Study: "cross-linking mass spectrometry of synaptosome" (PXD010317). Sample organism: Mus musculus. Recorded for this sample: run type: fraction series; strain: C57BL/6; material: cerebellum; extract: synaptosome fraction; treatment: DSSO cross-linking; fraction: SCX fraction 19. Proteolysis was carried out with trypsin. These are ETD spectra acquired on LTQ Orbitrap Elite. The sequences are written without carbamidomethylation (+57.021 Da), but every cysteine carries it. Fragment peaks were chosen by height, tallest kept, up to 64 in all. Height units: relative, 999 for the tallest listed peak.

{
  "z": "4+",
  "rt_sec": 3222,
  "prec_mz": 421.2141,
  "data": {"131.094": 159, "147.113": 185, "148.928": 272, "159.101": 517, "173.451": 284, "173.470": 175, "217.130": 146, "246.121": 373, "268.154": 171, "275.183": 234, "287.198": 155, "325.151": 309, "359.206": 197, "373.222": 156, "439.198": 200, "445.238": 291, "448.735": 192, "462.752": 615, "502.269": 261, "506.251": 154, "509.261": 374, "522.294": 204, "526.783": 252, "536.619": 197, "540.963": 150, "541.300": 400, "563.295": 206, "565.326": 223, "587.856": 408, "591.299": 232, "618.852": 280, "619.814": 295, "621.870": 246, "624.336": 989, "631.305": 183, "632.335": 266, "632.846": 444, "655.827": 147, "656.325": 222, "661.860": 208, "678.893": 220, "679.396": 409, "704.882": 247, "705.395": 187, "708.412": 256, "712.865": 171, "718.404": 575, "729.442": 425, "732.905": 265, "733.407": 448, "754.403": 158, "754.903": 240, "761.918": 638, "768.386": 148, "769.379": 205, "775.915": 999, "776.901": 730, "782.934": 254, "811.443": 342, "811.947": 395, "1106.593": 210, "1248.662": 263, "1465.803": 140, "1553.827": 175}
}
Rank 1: QEIGNLDKHEELEK
Estimated confidence: very likely, 90%
Precursor error: -2.7 ppm
Matched intensity: 15%
Backbone bonds with an ion: 8 of 13
Observed mass: 1680.827 Da
Annotated peaks:
147.113: y1
131.094: z1
373.222: z3
502.269: z4
631.305: z5
448.735: z7 2+
506.251: z8 2+
619.814: z10 2+
769.379: z13 2+
445.238: c4
526.783: c9 2+
591.299: c10 2+
655.827: c11 2+
656.325: c11 2+ iso1